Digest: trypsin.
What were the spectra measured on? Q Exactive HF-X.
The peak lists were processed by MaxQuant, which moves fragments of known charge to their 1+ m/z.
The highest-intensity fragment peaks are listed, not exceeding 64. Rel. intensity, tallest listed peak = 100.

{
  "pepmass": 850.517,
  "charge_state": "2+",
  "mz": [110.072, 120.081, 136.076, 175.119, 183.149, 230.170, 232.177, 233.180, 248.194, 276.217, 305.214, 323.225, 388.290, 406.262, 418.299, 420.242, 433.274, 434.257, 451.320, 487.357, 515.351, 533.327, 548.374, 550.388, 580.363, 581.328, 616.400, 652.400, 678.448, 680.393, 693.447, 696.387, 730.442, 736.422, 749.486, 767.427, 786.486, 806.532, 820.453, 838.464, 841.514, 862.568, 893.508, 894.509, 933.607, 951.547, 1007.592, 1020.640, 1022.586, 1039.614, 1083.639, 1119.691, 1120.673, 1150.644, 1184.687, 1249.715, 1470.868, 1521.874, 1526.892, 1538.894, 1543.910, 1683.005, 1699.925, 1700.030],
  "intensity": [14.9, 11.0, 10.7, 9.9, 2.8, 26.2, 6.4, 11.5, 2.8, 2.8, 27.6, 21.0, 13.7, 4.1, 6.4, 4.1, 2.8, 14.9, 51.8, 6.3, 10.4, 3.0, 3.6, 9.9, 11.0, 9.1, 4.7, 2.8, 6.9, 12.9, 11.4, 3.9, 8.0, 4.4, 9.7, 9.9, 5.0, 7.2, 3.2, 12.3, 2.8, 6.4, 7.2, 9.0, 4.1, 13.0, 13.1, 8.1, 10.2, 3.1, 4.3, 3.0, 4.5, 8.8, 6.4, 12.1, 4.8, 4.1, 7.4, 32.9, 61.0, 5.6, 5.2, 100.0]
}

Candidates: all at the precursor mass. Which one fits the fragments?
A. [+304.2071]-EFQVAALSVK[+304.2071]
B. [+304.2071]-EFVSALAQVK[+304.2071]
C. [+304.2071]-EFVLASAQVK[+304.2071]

Candidate B.

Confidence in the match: 99%
Ions assigned:
m/z 120.081: immonium F
m/z 305.214: tag ion
m/z 406.262: a1
m/z 434.257: b1
m/z 451.320: y1
m/z 550.388: y2
m/z 581.328: b2
m/z 652.400: a3
m/z 678.448: y3
m/z 680.393: b3
m/z 749.486: y4
m/z 767.427: b4
m/z 820.453: b5-H2O
m/z 838.464: b5
m/z 841.514: parent-H2O++
m/z 862.568: y5
m/z 933.607: y6
m/z 951.547: b6
m/z 1020.640: y7
m/z 1022.586: b7
m/z 1150.644: b8
m/z 1249.715: b9
m/z 1700.030: parent